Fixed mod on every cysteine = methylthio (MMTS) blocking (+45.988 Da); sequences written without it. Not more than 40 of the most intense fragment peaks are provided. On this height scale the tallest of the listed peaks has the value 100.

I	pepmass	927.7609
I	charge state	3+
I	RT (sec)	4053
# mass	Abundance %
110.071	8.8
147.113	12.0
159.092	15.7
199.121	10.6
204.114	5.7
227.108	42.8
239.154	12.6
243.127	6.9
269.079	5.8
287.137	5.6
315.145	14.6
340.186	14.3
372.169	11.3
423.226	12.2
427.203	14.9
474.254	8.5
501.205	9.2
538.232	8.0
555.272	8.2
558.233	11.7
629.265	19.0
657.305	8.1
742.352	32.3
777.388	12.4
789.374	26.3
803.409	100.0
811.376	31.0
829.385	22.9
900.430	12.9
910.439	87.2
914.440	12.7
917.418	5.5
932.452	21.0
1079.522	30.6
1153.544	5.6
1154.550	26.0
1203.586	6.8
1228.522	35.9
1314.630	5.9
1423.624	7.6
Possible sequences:
1) AYHEQLSVPEITNACFEPSNQMVK: 90%
Error: +0.0 ppm
Precursor neutral mass: 2780.261 Da
Order taken from the database: A1-H3, V8-E10, I11-A14, P18-V23
Peak assignments:
ion	m/z
Imm-H	110.071
y1	147.113
internal TNA	287.137
internal PEI	340.186
b3	372.169
b4	501.205
internal YHEQ	558.233
b5	629.265
internal PSNQMV	657.305
b6	742.352
b14^2+	777.388
y7	803.409
b7-H2O	811.376
b7	829.385
b8-H2O	910.439
y8-H2O	914.440
y8	932.452
y9	1079.522
b10	1154.550
y10	1228.522

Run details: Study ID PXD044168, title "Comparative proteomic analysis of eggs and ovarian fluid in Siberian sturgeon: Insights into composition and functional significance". The sample was sourced from Acipenser baerii. Digest: trypsin. Run on Orbitrap Exploris 480.